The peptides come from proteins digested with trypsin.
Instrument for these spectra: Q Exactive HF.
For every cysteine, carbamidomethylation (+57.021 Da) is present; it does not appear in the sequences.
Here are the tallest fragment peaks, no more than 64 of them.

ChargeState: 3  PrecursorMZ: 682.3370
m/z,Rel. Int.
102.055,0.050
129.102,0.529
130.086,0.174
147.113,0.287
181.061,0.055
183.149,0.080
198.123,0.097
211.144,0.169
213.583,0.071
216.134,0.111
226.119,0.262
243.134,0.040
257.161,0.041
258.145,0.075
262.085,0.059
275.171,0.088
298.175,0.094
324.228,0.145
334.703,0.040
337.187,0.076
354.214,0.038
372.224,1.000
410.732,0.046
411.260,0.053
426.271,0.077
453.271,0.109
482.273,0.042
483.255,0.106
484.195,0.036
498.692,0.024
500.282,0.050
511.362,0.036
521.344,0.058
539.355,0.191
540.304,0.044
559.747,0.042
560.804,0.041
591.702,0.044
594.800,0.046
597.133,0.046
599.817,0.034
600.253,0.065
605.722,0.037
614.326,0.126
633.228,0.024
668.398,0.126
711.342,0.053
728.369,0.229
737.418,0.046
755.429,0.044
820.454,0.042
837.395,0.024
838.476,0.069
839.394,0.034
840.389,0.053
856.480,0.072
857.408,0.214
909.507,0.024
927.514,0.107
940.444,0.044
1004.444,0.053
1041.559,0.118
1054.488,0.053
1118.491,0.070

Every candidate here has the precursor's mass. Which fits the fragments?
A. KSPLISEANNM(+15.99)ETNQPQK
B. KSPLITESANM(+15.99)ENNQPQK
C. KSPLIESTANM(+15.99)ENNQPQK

Answer: C, KSPLIESTANM(+15.99)ENNQPQK.

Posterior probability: 99%
Matched peaks: 102.055 -> imm. E, 129.102 -> y1-H2O+, 130.086 -> y1-NH3+, 147.113 -> y1+, 183.149 -> internal PL-CO, 198.123 -> b2-H2O+, 211.144 -> internal PL, 216.134 -> b2+, 226.119 -> internal QP, 243.134 -> internal IE, 257.161 -> y2-H2O+, 258.145 -> y2-NH3+, 262.085 -> internal NM(+15.99), 275.171 -> y2+, 298.175 -> internal SPL, 324.228 -> internal PLI, 334.703 -> b6++, 354.214 -> y3-H2O+, 372.224 -> y3+, 411.260 -> internal SPLI, 426.271 -> b4+, 453.271 -> internal PLIE, 482.273 -> y4-H2O+, 483.255 -> y4-NH3+, 500.282 -> y4+, 511.362 -> a5+, 521.344 -> b5-H2O+, 539.355 -> b5+, 540.304 -> internal PLIES, 559.747 -> y9++, 594.800 -> b11++, 614.326 -> y5+, 668.398 -> b6+, 711.342 -> y6-NH3+, 728.369 -> y6+, 737.418 -> b7-H2O+, 755.429 -> b7+, 837.395 -> b15++, 839.394 -> y7-H2O+, 840.389 -> y7-NH3+, 856.480 -> b8+, 857.408 -> y7+, 909.507 -> b9-H2O+, 927.514 -> b9+, 940.444 -> y8-CH4SO+, 1004.444 -> y8+, 1041.559 -> b10+, 1054.488 -> y9-CH4SO+, 1118.491 -> y9+